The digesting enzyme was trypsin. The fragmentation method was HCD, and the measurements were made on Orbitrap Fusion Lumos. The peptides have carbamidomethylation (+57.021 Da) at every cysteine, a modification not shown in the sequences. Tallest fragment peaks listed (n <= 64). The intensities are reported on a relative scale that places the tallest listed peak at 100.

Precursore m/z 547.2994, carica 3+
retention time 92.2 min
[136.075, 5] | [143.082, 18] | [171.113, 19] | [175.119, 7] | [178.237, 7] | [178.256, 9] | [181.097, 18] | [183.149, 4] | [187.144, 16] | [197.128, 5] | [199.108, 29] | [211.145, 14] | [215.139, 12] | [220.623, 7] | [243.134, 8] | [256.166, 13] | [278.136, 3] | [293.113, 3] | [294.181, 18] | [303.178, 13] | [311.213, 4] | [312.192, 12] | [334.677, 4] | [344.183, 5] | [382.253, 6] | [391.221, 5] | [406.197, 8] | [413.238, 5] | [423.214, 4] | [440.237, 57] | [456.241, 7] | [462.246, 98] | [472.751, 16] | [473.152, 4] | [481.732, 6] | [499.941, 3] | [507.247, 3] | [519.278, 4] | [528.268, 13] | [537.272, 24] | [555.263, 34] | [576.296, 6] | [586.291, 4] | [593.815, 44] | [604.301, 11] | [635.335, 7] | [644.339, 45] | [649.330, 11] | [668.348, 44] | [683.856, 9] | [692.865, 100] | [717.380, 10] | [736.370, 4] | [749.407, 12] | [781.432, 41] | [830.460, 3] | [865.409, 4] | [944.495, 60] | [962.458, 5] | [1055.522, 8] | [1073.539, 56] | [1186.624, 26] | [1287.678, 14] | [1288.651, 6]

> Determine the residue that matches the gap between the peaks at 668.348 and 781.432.
The spacing comes out at 113.084. That corresponds to leucine or isoleucine (L/I), residue mass 113.084.

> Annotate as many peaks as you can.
[(175.119, "y1+ +R"), (303.178, "y3+ +GA"), (440.237, "y4+ +H"), (220.623, "y4++"), (555.263, "y5+ +D"), (278.136, "y5++"), (668.348, "y6+ +L"), (334.677, "y6++"), (781.432, "y7+ +L"), (391.221, "y7++"), (944.495, "y8+ +Y"), (472.751, "y8++"), (1073.539, "y9+ +E"), (537.272, "y9++"), (1186.624, "y10+ +I"), (593.815, "y10++"), (1287.678, "y11+ +T"), (644.339, "y11++"), (692.865, "y12++ +P"), (462.246, "y12+++"), (749.407, "y13++ +L"), (499.941, "y13+++"), (143.082, "b2+ +AA"), (256.166, "b3+ +L"), (423.214, "y4-NH3+"), (1055.522, "y9-H2O+"), (528.268, "y9-H2O++"), (635.335, "y11-H2O++"), (683.856, "y12-H2O++"), (171.113, "internal PT-CO"), (181.097, "internal PT-H2O"), (183.149, "internal LP-CO"), (187.144, "internal TI-CO"), (197.128, "internal TI-H2O"), (199.108, "internal PT"), (211.145, "internal LP"), (215.139, "internal TI"), (243.134, "internal IE"), (293.113, "internal EY"), (294.181, "internal LPT-H2O"), (312.192, "internal LPT"), (344.183, "internal TIE"), (406.197, "internal IEY"), (507.247, "internal TIEY"), (519.278, "internal IEYL"), (604.301, "internal PTIEY"), (717.380, "internal PTIEYL"), (136.075, "immonium Y")]

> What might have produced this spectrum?
AALPTIEYLLDHGAR
Confidence: near certain, 99%
Competing matches: -